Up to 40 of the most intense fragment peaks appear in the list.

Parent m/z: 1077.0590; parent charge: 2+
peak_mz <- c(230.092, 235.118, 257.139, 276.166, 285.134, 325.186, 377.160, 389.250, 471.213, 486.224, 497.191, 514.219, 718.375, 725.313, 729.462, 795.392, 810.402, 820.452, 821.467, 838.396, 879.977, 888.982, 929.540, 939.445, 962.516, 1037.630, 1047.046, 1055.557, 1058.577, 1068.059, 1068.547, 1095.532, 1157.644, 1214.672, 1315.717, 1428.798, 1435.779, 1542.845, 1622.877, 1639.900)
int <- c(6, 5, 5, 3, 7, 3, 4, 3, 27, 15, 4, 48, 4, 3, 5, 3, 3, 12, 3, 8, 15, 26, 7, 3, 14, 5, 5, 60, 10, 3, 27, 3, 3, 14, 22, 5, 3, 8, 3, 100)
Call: [+43.0058]-WFHPNITGVEAENLLLTR (99%)
Theoretical neutral mass: 2152.1065 Da; Mass error: -1.4 ppm; Cleavages seen: 13 of 17; Protein: Tyrosine-protein phosphatase non-receptor type 11 (PTPN11, Q06124); Protein positions: 6-23; Taxon: Homo sapiens; Precursor neutral mass: 2152.103 Da
Peak labels: 230.092 [b1] | 235.118 [internal HP] | 257.139 [internal FH-28] | 276.166 [y2] | 285.134 [internal FH] | 325.186 [internal PNI] | 377.160 [b2] | 389.250 [y3] | 486.224 [a3] | 514.219 [b3] | 725.313 [b5] | 729.462 [y6] | 810.402 [a6] | 820.452 [y15(2+)] | 838.396 [b6] | 879.977 [y16-18(2+)] | 888.982 [y16(2+)] | 929.540 [y8] | 939.445 [b7] | 962.516 [y17(2+)] | 1058.577 [y9] | 1068.059 [prec-18(2+)] | 1068.547 [prec-17(2+)] | 1095.532 [b9] | 1157.644 [y10] | 1214.672 [y11] | 1315.717 [y12] | 1428.798 [y13] | 1542.845 [y14] | 1622.877 [y15-17] | 1639.900 [y15]

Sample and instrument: The sample originates from Homo sapiens. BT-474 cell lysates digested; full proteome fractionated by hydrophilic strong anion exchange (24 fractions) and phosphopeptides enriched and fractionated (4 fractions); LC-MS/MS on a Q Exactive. Recorded for this sample: strain: BT-474; material: cultured breast cancer cells; extract: full proteome, hydrophilic strong anion exchange fractionation; fraction: 17. Digested with trypsin. Precursor fragmentation: HCD.